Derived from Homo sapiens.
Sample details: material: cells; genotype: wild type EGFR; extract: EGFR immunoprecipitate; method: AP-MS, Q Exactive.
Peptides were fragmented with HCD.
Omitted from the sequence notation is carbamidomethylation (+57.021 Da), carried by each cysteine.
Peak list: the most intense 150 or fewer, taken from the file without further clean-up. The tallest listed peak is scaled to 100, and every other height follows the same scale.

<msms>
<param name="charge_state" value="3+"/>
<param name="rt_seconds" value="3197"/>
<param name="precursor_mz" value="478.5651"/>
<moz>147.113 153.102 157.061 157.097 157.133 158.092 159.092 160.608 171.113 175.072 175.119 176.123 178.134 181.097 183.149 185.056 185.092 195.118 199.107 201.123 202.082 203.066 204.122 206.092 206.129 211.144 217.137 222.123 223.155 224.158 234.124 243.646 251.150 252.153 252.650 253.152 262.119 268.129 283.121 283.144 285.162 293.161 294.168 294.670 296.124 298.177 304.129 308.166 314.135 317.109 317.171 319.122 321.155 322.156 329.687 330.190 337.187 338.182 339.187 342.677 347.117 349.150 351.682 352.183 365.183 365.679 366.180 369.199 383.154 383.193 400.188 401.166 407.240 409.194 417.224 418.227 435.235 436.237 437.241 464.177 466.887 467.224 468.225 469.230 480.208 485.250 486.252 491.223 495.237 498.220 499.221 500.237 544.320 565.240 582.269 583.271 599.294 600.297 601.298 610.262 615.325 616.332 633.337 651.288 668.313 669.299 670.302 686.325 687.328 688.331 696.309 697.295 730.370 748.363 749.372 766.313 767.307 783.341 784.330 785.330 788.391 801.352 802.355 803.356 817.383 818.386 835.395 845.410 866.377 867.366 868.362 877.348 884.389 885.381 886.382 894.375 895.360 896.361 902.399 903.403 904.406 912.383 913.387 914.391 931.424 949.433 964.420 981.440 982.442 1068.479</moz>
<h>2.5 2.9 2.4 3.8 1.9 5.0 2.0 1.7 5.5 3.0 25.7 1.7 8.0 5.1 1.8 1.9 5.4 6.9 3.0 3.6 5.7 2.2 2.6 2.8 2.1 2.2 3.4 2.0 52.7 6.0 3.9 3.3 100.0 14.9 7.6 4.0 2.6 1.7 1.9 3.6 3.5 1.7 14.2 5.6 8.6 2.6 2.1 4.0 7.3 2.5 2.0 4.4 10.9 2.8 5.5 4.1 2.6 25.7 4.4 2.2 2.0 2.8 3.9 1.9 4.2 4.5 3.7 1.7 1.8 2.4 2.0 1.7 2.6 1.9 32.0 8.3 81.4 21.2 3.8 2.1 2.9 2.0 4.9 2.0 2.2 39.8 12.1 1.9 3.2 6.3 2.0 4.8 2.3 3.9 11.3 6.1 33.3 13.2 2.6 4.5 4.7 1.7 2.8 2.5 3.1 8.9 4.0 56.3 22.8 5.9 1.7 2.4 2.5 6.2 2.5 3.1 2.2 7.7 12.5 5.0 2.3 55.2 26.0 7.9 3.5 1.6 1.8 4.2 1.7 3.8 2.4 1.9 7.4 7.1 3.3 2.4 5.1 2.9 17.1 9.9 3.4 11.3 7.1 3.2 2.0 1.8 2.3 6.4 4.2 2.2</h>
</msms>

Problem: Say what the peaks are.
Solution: 175.119: y1; 338.182: y2; 485.250: y3; 599.294: y4; 686.325: y5; 801.352: y6; 902.399: y7; 251.150: b2; 435.235: b4; 633.337: b6; 317.171: b6^2; 748.363: b7; 835.395: b8; 949.433: b9; 158.092: y1-NH3; 321.155: y2-NH3; 468.225: y3-NH3; 582.269: y4-NH3; 668.313: y5-H2O; 669.299: y5-NH3; 783.341: y6-H2O; 784.330: y6-NH3; 884.389: y7-H2O; 885.381: y7-NH3; 981.440: y8-H2O; 491.223: y8-H2O^2; 1068.479: y9-H2O; 417.224: b4-H2O; 615.325: b6-H2O; 308.166: b6-H2O^2; 365.679: b7-H2O^2; 817.383: b8-H2O; 409.194: b8-H2O^2; 931.424: b9-H2O; 223.155: a2; 407.240: a4; 157.097: internal PS-CO; 171.113: internal PT-CO; 175.072: internal DS-CO; 181.097: internal PT-H2O; 183.149: internal LP-CO; 185.056: internal DS-H2O; 185.092: internal PS; 199.107: internal PT; 202.082: internal SN; 203.066: internal DS; 211.144: internal LP; 234.124: internal NF-CO; 262.119: internal NF; 296.124: internal PTD-H2O; 298.177: internal LPS; 314.135: internal PTD; 317.109: internal DSN; 349.150: internal SNF; 383.193: internal PSPT; 401.166: internal SPTD; 464.177: internal DSNF; 498.220: internal PSPTD; 176.123: y1+i; 224.158: a2+i; 252.153: b2+i; 322.156: y2-NH3+i; 339.187: y2+i; 366.180: b7-H2O^2+i; 418.227: b4-H2O+i; 436.237: b4+i; 437.241: b4+2i; 469.230: y3-NH3+i; 486.252: y3+i; 499.221: internal PSPTD+i; 583.271: y4-NH3+i; 600.297: y4+i; 601.298: y4+2i; 616.332: b6-H2O+i; 670.302: y5-NH3+i; 687.328: y5+i; 688.331: y5+2i; 749.372: b7+i; 785.330: y6-NH3+i; 802.355: y6+i; 803.356: y6+2i; 818.386: b8-H2O+i; 886.382: y7-NH3+i; 903.403: y7+i; 904.406: y7+2i; 982.442: y8-H2O+i

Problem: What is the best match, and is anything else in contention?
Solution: HLPSPTDSNFYR [99%]

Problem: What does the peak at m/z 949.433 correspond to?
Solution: The ion at m/z 949.433 is b9, corresponding to the first 9 residues (HLPSPTDSN), charge 1+.

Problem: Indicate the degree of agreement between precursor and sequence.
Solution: The calculated value is m/z 478.5651, and the resulting error is 0.0 ppm.